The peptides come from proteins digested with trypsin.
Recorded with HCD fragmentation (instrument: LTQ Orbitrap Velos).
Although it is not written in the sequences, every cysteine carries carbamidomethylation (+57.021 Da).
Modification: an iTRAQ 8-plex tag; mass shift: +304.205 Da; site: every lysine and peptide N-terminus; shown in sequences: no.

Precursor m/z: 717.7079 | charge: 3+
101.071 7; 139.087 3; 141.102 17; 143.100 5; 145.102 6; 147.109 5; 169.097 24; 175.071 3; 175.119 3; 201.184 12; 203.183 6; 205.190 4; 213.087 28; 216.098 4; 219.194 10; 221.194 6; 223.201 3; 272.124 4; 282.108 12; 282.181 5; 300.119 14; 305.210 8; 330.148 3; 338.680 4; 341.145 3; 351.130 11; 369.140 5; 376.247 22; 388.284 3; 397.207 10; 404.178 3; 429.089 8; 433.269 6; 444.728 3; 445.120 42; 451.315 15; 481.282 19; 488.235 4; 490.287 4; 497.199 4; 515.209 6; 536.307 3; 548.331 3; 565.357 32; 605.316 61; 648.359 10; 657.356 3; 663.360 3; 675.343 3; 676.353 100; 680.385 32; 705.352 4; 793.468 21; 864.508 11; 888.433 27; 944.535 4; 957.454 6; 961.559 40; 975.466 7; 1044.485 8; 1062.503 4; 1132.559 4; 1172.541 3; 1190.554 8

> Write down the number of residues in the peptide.
Number of residues: 16.

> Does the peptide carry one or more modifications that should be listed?
The answer is no.

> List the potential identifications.
AGGDAPDSSQPALDNK - high

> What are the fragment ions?
451.315 y1
565.357 y2
680.385 y3
793.468 y4
864.508 y5
961.559 y6
481.282 y6++
376.247 b1
433.269 b2
490.287 b3
605.316 b4
676.353 b5
888.433 b7
975.466 b8
1062.503 b9
1190.554 b10
548.331 y2-NH3
663.360 y3-NH3
944.535 y6-NH3
536.307 y7-H2O++
957.454 b8-H2O
1044.485 b9-H2O
1172.541 b10-H2O
648.359 a5
141.102 int(AP-CO)
169.097 int(AP)
175.071 int(SS)
213.087 int(PD)
216.098 int(SQ)
282.108 int(PDS-H2O)
282.181 int(PAL)
300.119 int(PDS)
341.145 int(GDAP)
397.207 int(PALD)
515.209 int(PDSSQ)
101.071 Q immonium
305.210 cleaved tag